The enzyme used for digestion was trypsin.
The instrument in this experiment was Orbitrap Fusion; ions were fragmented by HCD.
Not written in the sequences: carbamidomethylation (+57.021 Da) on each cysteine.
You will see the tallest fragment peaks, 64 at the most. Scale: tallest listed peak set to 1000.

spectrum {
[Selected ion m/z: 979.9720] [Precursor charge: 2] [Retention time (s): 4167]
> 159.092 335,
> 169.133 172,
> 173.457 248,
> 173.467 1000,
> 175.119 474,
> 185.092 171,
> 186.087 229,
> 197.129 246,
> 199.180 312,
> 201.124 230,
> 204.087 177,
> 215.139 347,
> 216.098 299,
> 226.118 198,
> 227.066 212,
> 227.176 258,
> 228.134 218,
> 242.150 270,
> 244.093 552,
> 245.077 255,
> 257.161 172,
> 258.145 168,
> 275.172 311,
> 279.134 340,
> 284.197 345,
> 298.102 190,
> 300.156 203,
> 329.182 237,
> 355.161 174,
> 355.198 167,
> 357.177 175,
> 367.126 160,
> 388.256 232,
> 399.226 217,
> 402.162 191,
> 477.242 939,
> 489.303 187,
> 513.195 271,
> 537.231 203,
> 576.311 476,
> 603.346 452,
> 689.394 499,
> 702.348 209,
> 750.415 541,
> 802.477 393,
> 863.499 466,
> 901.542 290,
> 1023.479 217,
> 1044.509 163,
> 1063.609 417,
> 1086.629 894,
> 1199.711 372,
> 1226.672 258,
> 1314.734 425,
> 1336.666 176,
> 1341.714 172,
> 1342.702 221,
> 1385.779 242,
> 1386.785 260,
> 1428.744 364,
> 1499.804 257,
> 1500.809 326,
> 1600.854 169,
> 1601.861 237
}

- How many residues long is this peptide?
  It has 17 residues.

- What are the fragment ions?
  y2 (275.172), y3 (388.256), y4 (489.303), y5 (603.346), y6 (750.415), y7 (863.499), y9 (1063.609), y10 (1226.672), y11 (1341.714), y12 (1428.744), b2 (245.077), y2-H2O (257.161), y2-NH3 (258.145), b2-H2O (227.066), b3-H2O (298.102), b5-H2O (513.195), int NTL (329.182), int DANT (402.162)

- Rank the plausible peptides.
  EDANTSDYSIIFNTLQK (confidence 0.99)
Probable co-eluting peptide: DAGITNADLGQVLLVGGSTR, charge 2, m/z 979.02; its peaks: y1 (175.119), b3 (244.093), b4 (357.177), y5 (477.242), y6 (576.311), y7 (689.394), y8 (802.477), y9 (901.542), y11 (1086.629), y12 (1199.711), y13 (1314.734), y14 (1385.779)